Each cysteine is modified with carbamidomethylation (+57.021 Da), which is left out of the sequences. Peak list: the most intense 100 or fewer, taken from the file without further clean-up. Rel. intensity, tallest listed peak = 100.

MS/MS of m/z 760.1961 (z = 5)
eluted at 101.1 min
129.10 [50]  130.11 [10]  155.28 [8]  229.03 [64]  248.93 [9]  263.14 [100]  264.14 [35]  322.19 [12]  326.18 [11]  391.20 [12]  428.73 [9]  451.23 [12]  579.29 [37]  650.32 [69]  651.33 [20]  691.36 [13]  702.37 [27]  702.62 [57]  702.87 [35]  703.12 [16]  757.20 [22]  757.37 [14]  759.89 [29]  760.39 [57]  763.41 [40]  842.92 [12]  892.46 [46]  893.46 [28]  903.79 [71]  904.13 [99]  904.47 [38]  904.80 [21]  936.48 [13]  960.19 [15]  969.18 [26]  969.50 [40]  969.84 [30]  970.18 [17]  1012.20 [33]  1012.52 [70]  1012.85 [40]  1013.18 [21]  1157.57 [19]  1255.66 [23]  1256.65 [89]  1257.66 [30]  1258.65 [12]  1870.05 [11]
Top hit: KDFPLSGYVELRYDDEVKRVVAEPVELAQEFR
Confidence: 90%
PTMs: none
Formula: C172H266N44O53
Monoisotopic mass: 3795.9472 Da
Error: -0.8 ppm
Cleavages seen: 9 of 31
Source protein: NADH dehydrogenase [ubiquinone] iron-sulfur protein 3, mitochondrial (NDUFS3, O75489)
Protein positions: 200-231
Organism: Homo sapiens
Order not shown by the fragments: K1-F3, P4-E16, V17-E23, P24-V25, F31-R32
Peak identities:
* 322.19 = y2
* 451.23 = y3
* 579.29 = y4
* 650.32 = y5
* 763.41 = y6
* 892.46 = y7
* 1870.05 = y16
* 391.20 = b3
* 903.79 = b23³⁺
* 969.18 = b25³⁺
* 1012.20 = b26³⁺
* 651.33 = y5 iso1
* 893.46 = y7 iso1
* 904.13 = b23³⁺ iso1
* 904.47 = b23³⁺ iso2
* 969.50 = b25³⁺ iso1
* 969.84 = b25³⁺ iso2
* 970.18 = b25³⁺ iso3
* 1012.52 = b26³⁺ iso1
* 1012.85 = b26³⁺ iso2

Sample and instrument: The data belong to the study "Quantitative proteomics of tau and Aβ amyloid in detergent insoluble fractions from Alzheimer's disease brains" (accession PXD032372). Organism of origin: Homo sapiens. Sample conditions: material: frontal cortex; clinical group: Alzheimer's disease. Digested with Lys-N. Which instrument and fragmentation? Orbitrap Eclipse and HCD.